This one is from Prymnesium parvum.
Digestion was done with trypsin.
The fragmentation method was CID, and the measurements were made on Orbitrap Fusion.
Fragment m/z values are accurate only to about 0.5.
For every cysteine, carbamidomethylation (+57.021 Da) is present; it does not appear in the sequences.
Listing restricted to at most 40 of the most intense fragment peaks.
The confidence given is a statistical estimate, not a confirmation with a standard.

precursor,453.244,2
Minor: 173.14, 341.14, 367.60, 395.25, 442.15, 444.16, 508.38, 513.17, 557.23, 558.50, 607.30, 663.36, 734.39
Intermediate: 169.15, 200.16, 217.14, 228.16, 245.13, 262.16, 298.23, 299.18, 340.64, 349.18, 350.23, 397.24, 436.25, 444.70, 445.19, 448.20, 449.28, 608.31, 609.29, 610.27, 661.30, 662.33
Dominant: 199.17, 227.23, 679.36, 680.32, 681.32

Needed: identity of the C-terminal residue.
R (arginine).

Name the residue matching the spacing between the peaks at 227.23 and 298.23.
The gap amounts to 71.00; the matching residue is alanine (A) at residue mass 71.04.

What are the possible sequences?
* LLACVSSR (prob. 99%)

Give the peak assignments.
199.17,a2
227.23,b2
245.13,y2-NH3
262.16,y2
298.23,b3
349.18,y3
448.20,y4
557.23,b5
608.31,y5
661.30,y6-H2O
662.33,y6-NH3
663.36,y6-NH3 isotope
679.36,y6

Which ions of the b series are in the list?
b2, b3 and b5.

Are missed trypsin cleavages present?
Count: 0.